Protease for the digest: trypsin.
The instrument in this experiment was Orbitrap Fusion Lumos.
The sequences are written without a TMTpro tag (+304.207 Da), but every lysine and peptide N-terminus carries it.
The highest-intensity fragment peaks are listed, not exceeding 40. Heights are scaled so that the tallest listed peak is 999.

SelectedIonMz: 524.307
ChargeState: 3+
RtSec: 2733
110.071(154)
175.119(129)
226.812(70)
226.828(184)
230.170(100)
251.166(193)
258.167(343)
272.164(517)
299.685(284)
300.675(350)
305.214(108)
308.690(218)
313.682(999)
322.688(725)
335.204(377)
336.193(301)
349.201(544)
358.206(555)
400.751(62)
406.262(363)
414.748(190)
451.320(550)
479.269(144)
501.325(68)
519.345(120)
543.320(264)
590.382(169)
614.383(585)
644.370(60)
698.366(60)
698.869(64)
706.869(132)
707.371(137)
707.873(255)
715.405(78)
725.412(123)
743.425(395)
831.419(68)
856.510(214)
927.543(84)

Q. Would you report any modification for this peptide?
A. Negative.

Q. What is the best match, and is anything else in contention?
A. THTALEYK
Confidence: almost certain, 99%

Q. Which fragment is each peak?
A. Imm-H (110.071) | b2++ (272.164) | cleaved tag (305.214) | b3-H2O++ (313.682) | b3++ (322.688) | b4-H2O++ (349.201) | b4++ (358.206) | b1 (406.262) | b5++ (414.748) | y1 (451.320) | b6++ (479.269) | b2 (543.320) | y2 (614.383) | b3 (644.370) | b4 (715.405) | y3-H2O (725.412) | y3 (743.425) | y4 (856.510) | y5 (927.543)